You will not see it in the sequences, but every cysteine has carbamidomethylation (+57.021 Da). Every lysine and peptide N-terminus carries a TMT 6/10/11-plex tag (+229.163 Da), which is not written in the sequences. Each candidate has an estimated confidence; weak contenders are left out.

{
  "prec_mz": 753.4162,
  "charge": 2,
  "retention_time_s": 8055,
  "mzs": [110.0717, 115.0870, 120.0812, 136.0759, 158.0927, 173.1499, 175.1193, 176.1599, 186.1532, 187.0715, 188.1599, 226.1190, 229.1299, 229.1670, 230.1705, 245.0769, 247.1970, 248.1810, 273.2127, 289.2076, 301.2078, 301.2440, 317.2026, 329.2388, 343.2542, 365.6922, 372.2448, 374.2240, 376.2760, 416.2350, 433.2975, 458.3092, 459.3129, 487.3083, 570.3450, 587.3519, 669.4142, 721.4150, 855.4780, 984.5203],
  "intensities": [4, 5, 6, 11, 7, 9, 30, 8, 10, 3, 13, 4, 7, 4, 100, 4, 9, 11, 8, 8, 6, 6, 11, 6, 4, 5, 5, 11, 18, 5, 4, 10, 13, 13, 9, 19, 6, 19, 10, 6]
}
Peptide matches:
1. SGLM(ox)VADEIVAR | 99%
Elemental formula: C61[13C]4H113N16[15N]O21S; Matched intensity: 62%; Backbone bonds with an ion: 6 of 11; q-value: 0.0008
Fragment matches: y1-NH3 = 158.09, y1 = 175.12, y2-NH3 = 229.13, cleaved tag = 230.17, a1 = 289.21, b1 = 317.20, b2 = 374.22, y4 = 458.31, a3 = 459.31, b3 = 487.31, b4-CH4SO = 570.35, y5 = 587.35, b5-CH4SO = 669.41, precursor-CH4SO++ = 721.42, b7-CH4SO = 855.48, b8-CH4SO = 984.52

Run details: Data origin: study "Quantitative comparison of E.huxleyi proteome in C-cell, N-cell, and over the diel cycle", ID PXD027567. Organism: Emiliania huxleyi. Cells sonicated in SDS buffer, FASP/on-filter tryptic digest, TMT labelling, C18 desalting; nanoLC (EASY-nLC 1000, C18, 4 h gradient) on Q Exactive HF. Digestion enzyme: trypsin. The mass spectrometer used was Q Exactive HF, with HCD as the fragmentation method.